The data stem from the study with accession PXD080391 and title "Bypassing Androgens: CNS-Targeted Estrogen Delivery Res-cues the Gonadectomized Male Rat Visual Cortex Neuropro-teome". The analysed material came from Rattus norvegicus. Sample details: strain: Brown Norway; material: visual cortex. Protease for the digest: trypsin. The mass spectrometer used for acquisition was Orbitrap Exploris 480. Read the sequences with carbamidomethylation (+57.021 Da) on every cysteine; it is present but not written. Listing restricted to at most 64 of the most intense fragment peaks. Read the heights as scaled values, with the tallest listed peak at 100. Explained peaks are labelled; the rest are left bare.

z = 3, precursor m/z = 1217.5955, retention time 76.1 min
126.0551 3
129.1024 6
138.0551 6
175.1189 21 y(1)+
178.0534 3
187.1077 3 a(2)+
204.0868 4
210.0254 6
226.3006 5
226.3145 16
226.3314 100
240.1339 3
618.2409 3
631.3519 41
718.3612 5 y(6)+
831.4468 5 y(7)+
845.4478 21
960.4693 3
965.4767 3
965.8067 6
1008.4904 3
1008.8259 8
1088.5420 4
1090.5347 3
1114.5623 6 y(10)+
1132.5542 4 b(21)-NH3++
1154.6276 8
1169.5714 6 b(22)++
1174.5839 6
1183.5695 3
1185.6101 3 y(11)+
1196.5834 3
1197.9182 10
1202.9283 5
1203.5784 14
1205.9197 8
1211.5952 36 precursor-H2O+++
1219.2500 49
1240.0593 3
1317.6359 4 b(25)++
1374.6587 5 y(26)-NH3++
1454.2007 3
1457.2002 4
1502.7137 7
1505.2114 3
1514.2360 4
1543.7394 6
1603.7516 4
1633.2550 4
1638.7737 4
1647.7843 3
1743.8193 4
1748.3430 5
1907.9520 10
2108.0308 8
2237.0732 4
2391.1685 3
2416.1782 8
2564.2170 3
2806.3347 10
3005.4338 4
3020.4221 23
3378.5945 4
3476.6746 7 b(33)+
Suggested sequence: DVNPSILFSSQQEHQDTLALGGQAPADLPPDHPR - 0.60; alternatively other - 0.40